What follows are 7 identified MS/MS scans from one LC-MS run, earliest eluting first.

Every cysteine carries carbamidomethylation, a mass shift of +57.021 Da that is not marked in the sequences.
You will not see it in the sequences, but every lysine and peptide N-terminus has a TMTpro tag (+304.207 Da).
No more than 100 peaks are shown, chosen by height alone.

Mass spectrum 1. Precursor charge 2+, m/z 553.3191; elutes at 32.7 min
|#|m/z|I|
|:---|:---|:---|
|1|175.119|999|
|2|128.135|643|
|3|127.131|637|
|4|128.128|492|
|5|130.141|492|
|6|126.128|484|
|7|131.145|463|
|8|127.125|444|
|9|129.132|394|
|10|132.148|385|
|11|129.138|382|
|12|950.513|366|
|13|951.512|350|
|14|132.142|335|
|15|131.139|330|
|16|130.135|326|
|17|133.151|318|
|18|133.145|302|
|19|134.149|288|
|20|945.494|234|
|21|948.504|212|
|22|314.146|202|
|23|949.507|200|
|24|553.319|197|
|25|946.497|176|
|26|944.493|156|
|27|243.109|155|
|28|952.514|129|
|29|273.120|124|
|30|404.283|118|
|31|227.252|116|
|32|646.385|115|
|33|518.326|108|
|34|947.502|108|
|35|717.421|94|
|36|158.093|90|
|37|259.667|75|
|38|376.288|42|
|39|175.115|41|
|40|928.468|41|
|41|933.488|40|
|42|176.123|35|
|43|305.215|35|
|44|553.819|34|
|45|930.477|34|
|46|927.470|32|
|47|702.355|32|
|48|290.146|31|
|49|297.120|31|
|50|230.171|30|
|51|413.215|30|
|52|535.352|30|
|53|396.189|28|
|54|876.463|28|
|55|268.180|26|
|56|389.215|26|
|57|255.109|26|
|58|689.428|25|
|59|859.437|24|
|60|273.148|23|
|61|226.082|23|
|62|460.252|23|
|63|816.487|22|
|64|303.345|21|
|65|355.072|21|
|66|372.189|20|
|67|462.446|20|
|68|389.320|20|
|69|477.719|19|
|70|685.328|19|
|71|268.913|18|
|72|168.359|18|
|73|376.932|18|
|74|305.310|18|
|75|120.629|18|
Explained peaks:
175.119: y1 +R
290.146: y2 +D
389.215: y3 +V
460.252: y4 +A
702.355: y6 +NQ
404.283: b1 +V
518.326: b2 +N
646.385: b3 +Q
717.421: b4 +A
816.487: b5 +V
158.093: y1-NH3
273.120: y2-NH3
372.189: y3-NH3
685.328: y6-NH3
376.288: a1
689.428: a4
553.319: parent(2+)
243.109: int(NQ)
314.146: int(NQA)
413.215: int(NQAV)
305.215: tag ion
126.128: reporter ion
127.125: reporter ion
127.131: reporter ion
128.128: reporter ion
128.135: reporter ion
129.132: reporter ion
129.138: reporter ion
130.135: reporter ion
130.141: reporter ion
131.139: reporter ion
131.145: reporter ion
132.142: reporter ion
132.148: reporter ion
133.145: reporter ion
133.151: reporter ion
134.149: reporter ion
176.123: y1 iso1
553.819: parent(2+) iso1
Shortlist:
  VNQAVDR (98%)
Chemical formula: C40[13C]7H81N13[15N]2O15; Monoisotopic mass: 1104.6212 Da; Bond coverage: 6 of 6; Protein: Synaptic vesicle glycoprotein 2C (Sv2c, Q9Z2I6); Organism: Rattus norvegicus; Measured neutral mass: 1104.624 Da

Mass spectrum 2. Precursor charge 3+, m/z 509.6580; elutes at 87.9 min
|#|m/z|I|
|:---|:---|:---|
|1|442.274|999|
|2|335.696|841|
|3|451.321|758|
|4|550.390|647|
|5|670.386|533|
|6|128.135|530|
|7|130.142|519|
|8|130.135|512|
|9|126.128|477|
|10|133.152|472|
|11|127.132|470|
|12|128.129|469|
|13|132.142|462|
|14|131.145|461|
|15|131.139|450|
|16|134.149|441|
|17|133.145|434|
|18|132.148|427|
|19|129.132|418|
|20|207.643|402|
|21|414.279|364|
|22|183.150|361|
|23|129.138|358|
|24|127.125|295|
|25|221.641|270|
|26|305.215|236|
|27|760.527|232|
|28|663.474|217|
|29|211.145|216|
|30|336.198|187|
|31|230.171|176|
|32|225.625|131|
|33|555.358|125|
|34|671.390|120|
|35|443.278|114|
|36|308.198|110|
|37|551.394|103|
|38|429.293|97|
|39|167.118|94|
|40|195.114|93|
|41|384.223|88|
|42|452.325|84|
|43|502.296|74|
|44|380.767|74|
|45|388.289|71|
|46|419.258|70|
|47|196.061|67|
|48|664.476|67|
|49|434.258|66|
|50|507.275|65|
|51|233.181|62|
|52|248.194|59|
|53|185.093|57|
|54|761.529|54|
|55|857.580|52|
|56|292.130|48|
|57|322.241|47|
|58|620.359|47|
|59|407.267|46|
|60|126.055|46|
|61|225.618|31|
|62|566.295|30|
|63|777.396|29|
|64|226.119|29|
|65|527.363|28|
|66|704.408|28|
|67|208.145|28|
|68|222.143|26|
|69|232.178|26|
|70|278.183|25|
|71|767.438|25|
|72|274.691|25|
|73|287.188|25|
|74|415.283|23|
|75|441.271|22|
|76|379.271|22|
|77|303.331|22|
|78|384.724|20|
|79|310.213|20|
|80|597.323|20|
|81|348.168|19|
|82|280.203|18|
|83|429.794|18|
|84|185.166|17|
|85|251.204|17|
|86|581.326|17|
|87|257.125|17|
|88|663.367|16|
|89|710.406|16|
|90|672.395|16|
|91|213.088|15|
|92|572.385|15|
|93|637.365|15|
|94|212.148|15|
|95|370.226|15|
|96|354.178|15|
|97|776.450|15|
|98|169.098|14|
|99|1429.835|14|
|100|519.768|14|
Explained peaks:
451.321: y1 +K
550.390: y2 +V
663.474: y3 +L
760.527: y4 +P
380.767: y4(2+)
857.580: y5 +P
429.293: y5(2+)
442.274: b1 +H
221.641: b1(2+)
555.358: b2 +I
278.183: b2(2+)
670.386: b3 +D
335.696: b3(2+)
767.438: b4 +P
384.223: b4(2+)
414.279: a1
527.363: a2
167.118: int(PP-CO)
183.150: int(PL-CO)
185.093: int(DP-CO)
195.114: int(PP)
211.145: int(PL)
213.088: int(DP)
308.198: int(PPL)
310.213: int(PLV)
407.267: int(PPLV)
305.215: tag ion
126.128: reporter ion
127.125: reporter ion
127.132: reporter ion
128.129: reporter ion
128.135: reporter ion
129.132: reporter ion
129.138: reporter ion
130.135: reporter ion
130.142: reporter ion
131.139: reporter ion
131.145: reporter ion
132.142: reporter ion
132.148: reporter ion
133.145: reporter ion
133.152: reporter ion
134.149: reporter ion
212.148: int(PL) iso1
222.143: b1(2+) iso1
336.198: b3(2+) iso1
384.724: b4(2+) iso1
415.283: a1 iso1
429.794: y5(2+) iso1
443.278: b1 iso1
452.325: y1 iso1
551.394: y2 iso1
664.476: y3 iso1
671.390: b3 iso1
672.395: b3 iso2
761.529: y4 iso1
Shortlist:
  HIDPPLVK (99%)
Chemical formula: C59[13C]14H121N13[15N]4O17; Monoisotopic mass: 1525.9477 Da; Bond coverage: 7 of 7; Protein: phosphatidate phosphatase (Lpin2, A0A0G2JY62); Organism: Rattus norvegicus; Measured neutral mass: 1525.952 Da

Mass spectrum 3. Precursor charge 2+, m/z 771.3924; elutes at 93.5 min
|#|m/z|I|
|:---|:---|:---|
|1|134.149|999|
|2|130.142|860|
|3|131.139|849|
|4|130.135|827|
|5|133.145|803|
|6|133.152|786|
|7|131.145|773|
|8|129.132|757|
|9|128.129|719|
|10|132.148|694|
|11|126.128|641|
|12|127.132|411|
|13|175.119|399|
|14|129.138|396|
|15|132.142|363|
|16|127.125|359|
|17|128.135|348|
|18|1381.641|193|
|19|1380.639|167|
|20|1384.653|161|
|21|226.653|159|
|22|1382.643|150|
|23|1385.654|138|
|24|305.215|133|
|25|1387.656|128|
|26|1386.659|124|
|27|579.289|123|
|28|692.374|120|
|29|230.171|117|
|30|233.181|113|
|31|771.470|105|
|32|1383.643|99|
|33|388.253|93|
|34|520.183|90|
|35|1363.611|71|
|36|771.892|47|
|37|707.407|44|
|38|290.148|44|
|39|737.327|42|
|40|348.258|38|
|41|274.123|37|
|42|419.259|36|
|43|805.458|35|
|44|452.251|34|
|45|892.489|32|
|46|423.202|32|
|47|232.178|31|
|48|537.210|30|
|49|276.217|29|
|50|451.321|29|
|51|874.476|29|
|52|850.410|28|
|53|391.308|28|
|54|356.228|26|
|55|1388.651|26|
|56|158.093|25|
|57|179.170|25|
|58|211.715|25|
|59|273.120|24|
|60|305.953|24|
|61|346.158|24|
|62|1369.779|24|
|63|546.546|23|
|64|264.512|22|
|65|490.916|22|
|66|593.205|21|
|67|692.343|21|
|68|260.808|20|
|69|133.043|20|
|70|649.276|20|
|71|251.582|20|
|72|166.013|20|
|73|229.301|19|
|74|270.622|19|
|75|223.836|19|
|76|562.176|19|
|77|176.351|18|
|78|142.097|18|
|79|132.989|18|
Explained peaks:
175.119: y1 +R
290.148: y2 +D
537.210: y4 +CS
737.327: y6 +SL
850.410: y7 +L
419.259: b1 +N
579.289: b2 +C
692.374: b3 +L
805.458: b4 +L
892.489: b5 +S
158.093: y1-NH3
273.120: y2-NH3
520.183: y4-NH3
874.476: b5-H2O
133.043: C(cam) immonium
305.215: tag ion
126.128: reporter ion
127.125: reporter ion
127.132: reporter ion
128.129: reporter ion
128.135: reporter ion
129.132: reporter ion
129.138: reporter ion
130.135: reporter ion
130.142: reporter ion
131.139: reporter ion
131.145: reporter ion
132.142: reporter ion
132.148: reporter ion
133.145: reporter ion
133.152: reporter ion
134.149: reporter ion
Shortlist:
  NCLLSLCSDR (99%)
Chemical formula: C56[13C]7H109N17[15N]2O21S2; Monoisotopic mass: 1540.7662 Da; Bond coverage: 8 of 9; Measured neutral mass: 1540.770 Da

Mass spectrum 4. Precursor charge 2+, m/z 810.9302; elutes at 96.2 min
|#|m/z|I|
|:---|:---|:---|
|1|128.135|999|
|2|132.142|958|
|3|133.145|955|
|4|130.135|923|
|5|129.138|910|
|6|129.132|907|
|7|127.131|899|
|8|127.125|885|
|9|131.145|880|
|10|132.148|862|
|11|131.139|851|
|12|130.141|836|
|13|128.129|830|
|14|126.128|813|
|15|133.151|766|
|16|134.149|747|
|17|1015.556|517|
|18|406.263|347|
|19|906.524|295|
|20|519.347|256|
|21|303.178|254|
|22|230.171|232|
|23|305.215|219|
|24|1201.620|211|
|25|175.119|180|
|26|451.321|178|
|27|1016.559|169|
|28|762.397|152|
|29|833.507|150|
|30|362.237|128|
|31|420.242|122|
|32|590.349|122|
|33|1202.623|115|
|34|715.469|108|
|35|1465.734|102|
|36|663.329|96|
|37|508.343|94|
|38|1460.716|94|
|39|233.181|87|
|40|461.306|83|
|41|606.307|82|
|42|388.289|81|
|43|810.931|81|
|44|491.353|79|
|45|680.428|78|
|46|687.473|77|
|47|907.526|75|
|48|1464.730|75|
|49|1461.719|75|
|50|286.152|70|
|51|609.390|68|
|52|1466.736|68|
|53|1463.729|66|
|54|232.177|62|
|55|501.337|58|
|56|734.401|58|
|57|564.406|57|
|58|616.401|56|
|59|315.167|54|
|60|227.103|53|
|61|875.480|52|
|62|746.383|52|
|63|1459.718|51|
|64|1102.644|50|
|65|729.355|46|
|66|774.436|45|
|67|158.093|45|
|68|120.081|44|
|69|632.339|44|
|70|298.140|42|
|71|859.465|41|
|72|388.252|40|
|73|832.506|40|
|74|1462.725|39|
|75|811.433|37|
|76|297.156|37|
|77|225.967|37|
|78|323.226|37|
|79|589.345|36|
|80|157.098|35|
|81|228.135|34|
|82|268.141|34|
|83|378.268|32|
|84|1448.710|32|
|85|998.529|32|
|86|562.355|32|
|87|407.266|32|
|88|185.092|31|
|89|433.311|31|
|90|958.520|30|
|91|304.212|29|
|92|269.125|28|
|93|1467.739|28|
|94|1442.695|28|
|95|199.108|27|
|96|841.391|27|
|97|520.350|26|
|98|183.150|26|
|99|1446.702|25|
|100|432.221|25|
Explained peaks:
175.119: y1 +R
303.178: y2 +Q
432.221: y3 +E
632.339: y5 +SL
746.383: y6 +N
859.465: y7 +L
1015.556: y9 +GV
1201.620: y11 +AD
420.242: b1 +D
606.307: b3 +AD
663.329: b4 +G
762.397: b5 +V
875.480: b6 +L
158.093: y1-NH3
286.152: y2-NH3
729.355: y6-NH3
998.529: y9-NH3
734.401: a5
810.931: parent(2+)
297.156: int(LNS-H2O)
315.167: int(LNS)
305.215: tag ion
126.128: reporter ion
127.125: reporter ion
127.131: reporter ion
128.129: reporter ion
128.135: reporter ion
129.132: reporter ion
129.138: reporter ion
130.135: reporter ion
130.141: reporter ion
131.139: reporter ion
131.145: reporter ion
132.142: reporter ion
132.148: reporter ion
133.145: reporter ion
133.151: reporter ion
134.149: reporter ion
811.433: parent(2+) iso1
1016.559: y9 iso1
1202.623: y11 iso1
Shortlist:
  DADGVLNSLEQR (99%)
Chemical formula: C61[13C]7H114N18[15N]2O25; Monoisotopic mass: 1619.8440 Da; Bond coverage: 9 of 11; Measured neutral mass: 1619.846 Da
Likely interfering peptide: GVEPSPSPIKPGDIK/3 at m/z 811.83, with y1 451.321, b2 461.306, y2 564.406, b3 590.349, b5 774.436, y5 833.507, b7 958.520

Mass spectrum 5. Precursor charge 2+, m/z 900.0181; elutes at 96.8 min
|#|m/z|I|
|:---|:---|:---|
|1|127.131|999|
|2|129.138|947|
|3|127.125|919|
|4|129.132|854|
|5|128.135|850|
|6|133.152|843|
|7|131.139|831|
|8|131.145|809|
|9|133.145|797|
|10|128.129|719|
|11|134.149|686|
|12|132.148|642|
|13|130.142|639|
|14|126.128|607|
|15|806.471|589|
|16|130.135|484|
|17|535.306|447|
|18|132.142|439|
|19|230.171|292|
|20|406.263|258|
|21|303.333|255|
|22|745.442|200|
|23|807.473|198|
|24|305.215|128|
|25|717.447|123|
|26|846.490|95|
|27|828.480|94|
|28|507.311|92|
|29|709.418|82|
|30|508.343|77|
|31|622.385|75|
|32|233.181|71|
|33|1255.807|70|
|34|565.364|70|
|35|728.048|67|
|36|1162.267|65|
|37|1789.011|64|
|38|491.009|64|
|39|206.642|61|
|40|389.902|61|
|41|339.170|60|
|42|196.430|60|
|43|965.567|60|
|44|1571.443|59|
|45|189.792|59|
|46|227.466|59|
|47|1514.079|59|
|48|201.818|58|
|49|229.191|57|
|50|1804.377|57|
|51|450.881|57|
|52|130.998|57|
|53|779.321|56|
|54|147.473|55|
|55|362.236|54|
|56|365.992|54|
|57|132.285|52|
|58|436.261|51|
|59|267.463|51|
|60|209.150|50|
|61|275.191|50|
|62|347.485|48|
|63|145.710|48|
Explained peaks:
508.343: y2 +GK
565.364: y3 +G
622.385: y4 +G
709.418: y5 +S
806.471: y6 +P
406.263: b1 +T
535.306: b2 +E
745.442: b4 +PI
846.490: b5 +T
828.480: b5-H2O
507.311: a2
717.447: a4
305.215: tag ion
126.128: reporter ion
127.125: reporter ion
127.131: reporter ion
128.129: reporter ion
128.135: reporter ion
129.132: reporter ion
129.138: reporter ion
130.135: reporter ion
130.142: reporter ion
131.139: reporter ion
131.145: reporter ion
132.142: reporter ion
132.148: reporter ion
133.145: reporter ion
133.152: reporter ion
134.149: reporter ion
807.473: y6 iso1
Shortlist:
  TEPITFPSGGGK (99%)
Chemical formula: C69[13C]14H133N15[15N]4O24; Monoisotopic mass: 1798.0122 Da; Bond coverage: 9 of 11; Protein: Striatin-3 (Strn3, A0A8I5ZUH2); Organism: Rattus norvegicus; Measured neutral mass: 1798.022 Da

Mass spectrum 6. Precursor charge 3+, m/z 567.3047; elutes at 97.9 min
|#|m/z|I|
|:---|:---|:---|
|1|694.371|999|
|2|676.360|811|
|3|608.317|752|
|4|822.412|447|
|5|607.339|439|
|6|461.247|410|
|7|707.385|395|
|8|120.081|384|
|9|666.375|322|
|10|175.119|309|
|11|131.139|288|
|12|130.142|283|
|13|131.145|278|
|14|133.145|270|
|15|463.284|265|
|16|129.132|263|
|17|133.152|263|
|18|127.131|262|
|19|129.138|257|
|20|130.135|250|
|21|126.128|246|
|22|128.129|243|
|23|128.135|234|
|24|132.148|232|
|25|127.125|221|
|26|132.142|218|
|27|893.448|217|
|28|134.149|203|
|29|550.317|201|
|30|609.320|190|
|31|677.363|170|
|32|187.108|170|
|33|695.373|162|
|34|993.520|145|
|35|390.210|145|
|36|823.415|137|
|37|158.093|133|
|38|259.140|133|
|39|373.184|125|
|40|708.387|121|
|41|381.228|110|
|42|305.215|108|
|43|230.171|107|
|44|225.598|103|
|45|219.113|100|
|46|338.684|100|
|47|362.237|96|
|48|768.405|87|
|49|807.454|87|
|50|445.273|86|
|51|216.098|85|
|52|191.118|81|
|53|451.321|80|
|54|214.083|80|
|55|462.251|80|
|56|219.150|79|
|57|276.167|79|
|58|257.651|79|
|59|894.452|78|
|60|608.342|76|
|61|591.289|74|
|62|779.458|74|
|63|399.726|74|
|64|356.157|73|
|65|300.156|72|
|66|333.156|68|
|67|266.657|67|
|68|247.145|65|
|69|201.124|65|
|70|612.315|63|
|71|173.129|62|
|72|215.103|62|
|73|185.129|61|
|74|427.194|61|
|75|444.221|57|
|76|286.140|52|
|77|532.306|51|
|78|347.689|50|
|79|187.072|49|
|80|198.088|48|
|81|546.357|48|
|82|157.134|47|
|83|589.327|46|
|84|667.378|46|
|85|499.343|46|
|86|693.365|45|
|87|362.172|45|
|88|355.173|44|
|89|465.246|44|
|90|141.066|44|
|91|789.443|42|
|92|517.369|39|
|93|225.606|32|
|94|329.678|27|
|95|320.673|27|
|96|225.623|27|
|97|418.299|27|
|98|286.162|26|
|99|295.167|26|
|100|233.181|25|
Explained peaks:
175.119: y1 +R
276.167: y2 +T
390.210: y3 +N
461.247: y4 +A
608.317: y5 +F
707.385: y6 +V
822.412: y7 +D
893.448: y8 +A
362.237: b1 +G
463.284: b2 +T
550.317: b3 +S
607.339: b4 +G
694.371: b5 +S
807.454: b6 +L
993.520: b8 +AD
158.093: y1-NH3
259.140: y2-NH3
373.184: y3-NH3
444.221: y4-NH3
591.289: y5-NH3
445.273: b2-H2O
532.306: b3-H2O
589.327: b4-H2O
676.360: b5-H2O
789.443: b6-H2O
666.375: a5
779.458: a6
157.134: int(LA-CO)
173.129: int(SL-CO)
185.129: int(LA)
187.072: int(AD)
187.108: int(DV-CO)
191.118: int(FA-CO)
198.088: int(NT-H2O)
201.124: int(SL)
215.103: int(DV)
216.098: int(NT)
219.113: int(FA)
219.150: int(VF-CO)
247.145: int(VF)
286.140: int(ADV)
300.156: int(LAD)
333.156: int(FAN)
362.172: int(DVF)
120.081: F immonium
305.215: tag ion
126.128: reporter ion
127.125: reporter ion
127.131: reporter ion
128.129: reporter ion
128.135: reporter ion
129.132: reporter ion
129.138: reporter ion
130.135: reporter ion
130.142: reporter ion
131.139: reporter ion
131.145: reporter ion
132.142: reporter ion
132.148: reporter ion
133.145: reporter ion
133.152: reporter ion
134.149: reporter ion
462.251: y4 iso1
608.342: b4 iso1
609.320: y5 iso1
667.378: a5 iso1
677.363: b5-H2O iso1
695.373: b5 iso1
708.387: y6 iso1
823.415: y7 iso1
894.452: y8 iso1
Shortlist:
  GTSGSLADVFANTR (99%)
Chemical formula: C66[13C]7H119N19[15N]2O25; Monoisotopic mass: 1698.8862 Da; Bond coverage: 13 of 13; Protein: Disco-interacting protein 2 homolog B (Dip2b, A0ABK0M0J6); Organism: Rattus norvegicus; Measured neutral mass: 1698.892 Da

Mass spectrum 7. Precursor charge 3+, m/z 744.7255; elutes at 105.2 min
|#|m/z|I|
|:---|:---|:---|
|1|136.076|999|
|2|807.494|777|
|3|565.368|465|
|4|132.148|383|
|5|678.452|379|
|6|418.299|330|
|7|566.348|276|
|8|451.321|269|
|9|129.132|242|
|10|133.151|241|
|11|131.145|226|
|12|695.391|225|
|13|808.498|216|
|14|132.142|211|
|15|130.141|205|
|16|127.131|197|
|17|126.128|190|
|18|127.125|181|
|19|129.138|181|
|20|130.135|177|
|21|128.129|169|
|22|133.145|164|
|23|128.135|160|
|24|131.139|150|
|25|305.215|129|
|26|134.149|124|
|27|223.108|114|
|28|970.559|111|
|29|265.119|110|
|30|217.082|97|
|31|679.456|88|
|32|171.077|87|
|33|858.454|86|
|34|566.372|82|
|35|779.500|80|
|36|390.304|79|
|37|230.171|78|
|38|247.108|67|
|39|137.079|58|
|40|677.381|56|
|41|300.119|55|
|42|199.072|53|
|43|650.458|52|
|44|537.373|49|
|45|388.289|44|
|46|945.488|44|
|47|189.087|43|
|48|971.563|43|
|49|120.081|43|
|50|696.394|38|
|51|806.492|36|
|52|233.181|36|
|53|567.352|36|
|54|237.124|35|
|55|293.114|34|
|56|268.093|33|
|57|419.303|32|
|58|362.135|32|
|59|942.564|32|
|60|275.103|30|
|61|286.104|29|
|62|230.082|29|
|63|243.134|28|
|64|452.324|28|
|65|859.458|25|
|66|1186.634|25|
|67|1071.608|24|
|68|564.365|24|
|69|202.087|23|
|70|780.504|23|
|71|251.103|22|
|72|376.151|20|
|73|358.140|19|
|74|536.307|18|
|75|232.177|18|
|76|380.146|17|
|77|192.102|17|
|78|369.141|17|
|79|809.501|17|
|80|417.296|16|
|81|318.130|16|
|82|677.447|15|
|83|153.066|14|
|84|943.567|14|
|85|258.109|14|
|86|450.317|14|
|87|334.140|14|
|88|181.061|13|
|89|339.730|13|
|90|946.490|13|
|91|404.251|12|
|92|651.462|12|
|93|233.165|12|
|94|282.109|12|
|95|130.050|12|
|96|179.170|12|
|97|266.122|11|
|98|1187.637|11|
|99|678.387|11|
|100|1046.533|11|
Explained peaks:
451.321: y1 +K
566.348: y2 +D
695.391: y3 +E
858.454: y4 +Y
945.488: y5 +S
1046.533: y6 +T
418.299: b1 +L
565.368: b2 +F
678.452: b3 +L
807.494: b4 +E
970.559: b5 +Y
1071.608: b6 +T
1186.634: b7 +D
677.381: y3-H2O
390.304: a1
537.373: a2
650.458: a3
779.500: a4
942.564: a5
171.077: int(TS-H2O)
189.087: int(TS)
199.072: int(TD-H2O)
217.082: int(TD)
223.108: int(SY-CO)
237.124: int(YT-CO)
243.134: int(LE)
247.108: int(YT-H2O)
251.103: int(SY)
265.119: int(YT)
275.103: int(EY-H2O)
293.114: int(EY)
300.119: int(TDT-H2O)
318.130: int(TDT)
362.135: int(YTD-H2O)
380.146: int(YTD)
120.081: F immonium
136.076: Y immonium
305.215: tag ion
126.128: reporter ion
127.125: reporter ion
127.131: reporter ion
128.129: reporter ion
128.135: reporter ion
129.132: reporter ion
129.138: reporter ion
130.135: reporter ion
130.141: reporter ion
131.139: reporter ion
131.145: reporter ion
132.142: reporter ion
132.148: reporter ion
133.145: reporter ion
133.151: reporter ion
134.149: reporter ion
137.079: Y immonium iso1
266.122: int(YT) iso1
419.303: b1 iso1
452.324: y1 iso1
566.372: b2 iso1
567.352: y2 iso1
651.462: a3 iso1
678.387: y3-H2O iso1
679.456: b3 iso1
696.394: y3 iso1
780.504: a4 iso1
808.498: b4 iso1
809.501: b4 iso2
859.458: y4 iso1
943.567: a5 iso1
946.490: y5 iso1
971.563: b5 iso1
1187.637: b7 iso1
Shortlist:
  LFLEYTDTSYEDK (99%)
Chemical formula: C90[13C]14H156N16[15N]4O33; Monoisotopic mass: 2231.1495 Da; Bond coverage: 12 of 12; Measured neutral mass: 2231.155 Da

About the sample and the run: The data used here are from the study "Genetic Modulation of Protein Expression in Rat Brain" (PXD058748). Sampled organism(s): Rattus norvegicus. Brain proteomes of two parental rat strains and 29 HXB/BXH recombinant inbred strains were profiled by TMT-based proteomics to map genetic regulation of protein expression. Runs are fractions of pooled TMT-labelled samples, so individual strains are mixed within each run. Experimental condition: material: whole brain. Digestion was done with trypsin. The mass spectrometer used was Orbitrap Fusion, with HCD as the fragmentation method.